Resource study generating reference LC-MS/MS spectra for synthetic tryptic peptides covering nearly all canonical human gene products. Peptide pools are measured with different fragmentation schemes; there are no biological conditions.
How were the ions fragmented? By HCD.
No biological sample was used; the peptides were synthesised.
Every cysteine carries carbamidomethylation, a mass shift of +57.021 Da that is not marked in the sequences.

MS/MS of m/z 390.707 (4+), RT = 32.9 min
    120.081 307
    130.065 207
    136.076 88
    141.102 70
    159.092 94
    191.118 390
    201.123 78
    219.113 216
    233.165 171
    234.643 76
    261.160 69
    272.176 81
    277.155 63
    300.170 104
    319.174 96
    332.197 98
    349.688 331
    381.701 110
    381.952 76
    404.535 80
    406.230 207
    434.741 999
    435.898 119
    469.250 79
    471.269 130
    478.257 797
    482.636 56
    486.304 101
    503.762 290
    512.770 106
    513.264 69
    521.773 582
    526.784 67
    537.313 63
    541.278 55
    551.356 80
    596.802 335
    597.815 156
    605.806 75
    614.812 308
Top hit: AFIWSSGLTEHRR
How sure: confident, 99%
Modified residues: none | Formula: C70H106N22O19 | Bonds covered: 8 of 12 | Measured neutral mass: 1558.799 Da | Order not shown by the fragments: A1-F2, T9-E10, H11-R13
Ion assignments: immonium F (120.08), immonium W (159.09), a_2 (191.12), b_2 (219.11), internal FI-CO (233.17), y_3^2 (234.64), internal FI (261.16), internal IW-CO (272.18), internal IW (300.17), y_8^3 (319.17), b_3 (332.20), y_5^2 (349.69), y_6^2 (406.23), y_7^2 (434.74), y_8-H2O^2 (469.25), y_8^2 (478.26), y_9-H2O^2 (512.77), y_9-NH3^2 (513.26), y_9^2 (521.77), y_10-H2O^2 (605.81), y_10^2 (614.81)